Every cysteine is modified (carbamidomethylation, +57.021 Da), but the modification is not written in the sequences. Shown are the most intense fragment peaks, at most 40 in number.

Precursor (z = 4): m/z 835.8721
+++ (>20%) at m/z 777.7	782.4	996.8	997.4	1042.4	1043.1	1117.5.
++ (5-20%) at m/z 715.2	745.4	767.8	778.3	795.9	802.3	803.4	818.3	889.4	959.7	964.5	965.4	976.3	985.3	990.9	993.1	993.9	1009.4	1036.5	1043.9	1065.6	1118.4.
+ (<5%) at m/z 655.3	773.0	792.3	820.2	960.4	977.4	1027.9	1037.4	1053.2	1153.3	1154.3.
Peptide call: SKHPSSISSESFHEESSSSSEMSSSGGHFGLK
Match probability: 90%
Alternatives: none found
Mods: none
Cleavages seen: 10 of 31
Protein's organism: Mus musculus
Order not shown by the fragments: S1-K2, P4-H13, E14-S19, S20-E21, G26-L31
Fragment annotation: y7 (715.2), b21 3+ (745.4), y8 (802.3), y9 (889.4), y19 2+ (965.4), y10 (976.3), y10 isotope (977.4), y29 3+ (996.8), b19 2+ (1009.4), y30 3+ (1042.4), b31 3+ (1065.6), b21 2+ (1117.5)

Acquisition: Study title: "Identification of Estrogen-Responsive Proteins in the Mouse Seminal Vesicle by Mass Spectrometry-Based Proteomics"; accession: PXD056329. Material from Mus musculus was analysed. Recorded for this sample: strain: CD-1; material: seminal vesicle; health: orchidectomized; treatment: vehicle (corn oil); time: 5 days daily injection, 24 h after last dose. Enzymatic digestion was performed using trypsin. The spectra were recorded on LTQ Orbitrap Velos. Fragment tolerance: 0.5 m/z.